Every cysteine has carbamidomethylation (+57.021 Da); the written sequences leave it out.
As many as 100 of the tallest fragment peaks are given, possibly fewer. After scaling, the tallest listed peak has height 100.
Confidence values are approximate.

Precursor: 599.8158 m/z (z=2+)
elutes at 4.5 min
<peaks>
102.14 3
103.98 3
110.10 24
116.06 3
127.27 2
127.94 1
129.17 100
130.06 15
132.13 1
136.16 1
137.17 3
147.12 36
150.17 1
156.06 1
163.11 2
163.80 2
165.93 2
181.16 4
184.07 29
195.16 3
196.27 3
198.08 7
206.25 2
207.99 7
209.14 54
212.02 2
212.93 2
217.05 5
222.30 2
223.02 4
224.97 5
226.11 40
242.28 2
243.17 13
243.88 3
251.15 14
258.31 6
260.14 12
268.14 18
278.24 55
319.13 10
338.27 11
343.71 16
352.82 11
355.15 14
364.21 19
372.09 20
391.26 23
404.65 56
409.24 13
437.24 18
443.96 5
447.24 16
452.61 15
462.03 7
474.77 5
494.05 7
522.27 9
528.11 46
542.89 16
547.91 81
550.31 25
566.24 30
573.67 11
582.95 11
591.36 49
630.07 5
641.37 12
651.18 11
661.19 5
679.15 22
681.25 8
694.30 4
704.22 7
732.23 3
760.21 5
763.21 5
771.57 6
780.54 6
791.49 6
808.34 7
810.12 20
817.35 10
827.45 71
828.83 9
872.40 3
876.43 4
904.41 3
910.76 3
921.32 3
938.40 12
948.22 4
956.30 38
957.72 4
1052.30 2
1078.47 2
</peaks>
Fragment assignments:
103.98  Imm-M
110.10  Imm-H
129.17  y1-H2O
147.12  y1
226.11  b2-NH3
243.17  b2
260.14  y2-H2O
278.24  y2
355.15  b3-NH3
372.09  b3
391.26  y3
404.65  b7(2+)
528.11  y4
542.89  y9(2+)
641.37  y5
791.49  b7-NH3
808.34  b7
827.45  y7
904.41  b8-NH3
921.32  b8
938.40  y8-H2O
956.30  y8
Match: NKEGEIHLMK (0.99)
Modifications: none; Calculated mass: 1197.6176 Da; Share of listed intensity explained: 46%; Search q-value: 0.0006; Residues the ladder does not order: G4-E5

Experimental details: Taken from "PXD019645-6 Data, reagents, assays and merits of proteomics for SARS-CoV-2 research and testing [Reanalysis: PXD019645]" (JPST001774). The protease here was trypsin. The instrument used was Orbitrap Fusion Lumos. The fragment scans are low resolution (about ±0.5 m/z).